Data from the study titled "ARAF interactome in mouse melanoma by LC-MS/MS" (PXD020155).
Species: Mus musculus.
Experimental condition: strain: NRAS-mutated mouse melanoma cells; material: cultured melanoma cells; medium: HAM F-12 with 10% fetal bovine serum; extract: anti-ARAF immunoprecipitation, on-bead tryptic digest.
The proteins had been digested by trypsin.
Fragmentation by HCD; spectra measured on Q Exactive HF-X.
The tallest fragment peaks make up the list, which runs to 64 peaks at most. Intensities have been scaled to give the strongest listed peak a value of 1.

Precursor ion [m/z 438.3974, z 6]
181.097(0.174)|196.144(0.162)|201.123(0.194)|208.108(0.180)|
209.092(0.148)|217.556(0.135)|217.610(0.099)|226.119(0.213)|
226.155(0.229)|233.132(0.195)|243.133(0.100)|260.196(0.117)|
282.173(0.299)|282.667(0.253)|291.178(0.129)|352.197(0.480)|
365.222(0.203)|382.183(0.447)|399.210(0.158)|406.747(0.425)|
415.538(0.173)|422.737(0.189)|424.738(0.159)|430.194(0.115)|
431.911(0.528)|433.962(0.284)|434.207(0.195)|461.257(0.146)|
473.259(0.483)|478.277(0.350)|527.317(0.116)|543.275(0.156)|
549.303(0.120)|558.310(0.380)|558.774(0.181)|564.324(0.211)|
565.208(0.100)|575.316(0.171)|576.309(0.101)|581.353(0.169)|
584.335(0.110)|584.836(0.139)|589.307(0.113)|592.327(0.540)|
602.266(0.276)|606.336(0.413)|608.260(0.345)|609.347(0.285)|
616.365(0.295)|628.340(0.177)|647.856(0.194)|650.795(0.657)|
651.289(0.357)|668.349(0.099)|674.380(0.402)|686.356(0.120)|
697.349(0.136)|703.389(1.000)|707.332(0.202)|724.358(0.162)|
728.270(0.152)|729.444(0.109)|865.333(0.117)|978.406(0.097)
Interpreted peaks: y6 724.358, y12^3 461.257, b9^2 558.774, b10^3 +Q 415.538, y6-NH3 707.332
Peptide: RMVRHPDSHQLFIGNLPHEVDK [0.60] or other [0.40]
Neutral mass: 2624.341 Da